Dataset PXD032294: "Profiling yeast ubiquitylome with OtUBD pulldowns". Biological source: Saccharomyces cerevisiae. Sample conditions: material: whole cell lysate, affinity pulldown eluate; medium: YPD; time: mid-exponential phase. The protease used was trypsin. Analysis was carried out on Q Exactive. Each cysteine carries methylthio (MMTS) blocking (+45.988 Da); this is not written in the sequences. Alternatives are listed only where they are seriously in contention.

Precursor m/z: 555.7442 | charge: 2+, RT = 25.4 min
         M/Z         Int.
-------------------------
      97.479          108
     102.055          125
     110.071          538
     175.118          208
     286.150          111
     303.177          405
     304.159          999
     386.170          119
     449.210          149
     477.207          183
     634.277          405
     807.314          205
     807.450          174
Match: (pyro)-QVEHTNDER 0.99
Mods: cyclisation to pyroglutamate on the N-terminus
Formula: C44H67N15O19
Share of listed intensity explained: 82%
Cleavages seen: 4 of 8
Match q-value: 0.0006
Interpreted peaks: 304.159: y2, 110.071: imm H, 634.277: y5, 175.118: y1, 807.314: b7, 477.207: b4, 449.210: a4, 102.055: imm E, 386.170: y6^2+, 286.150: y2-18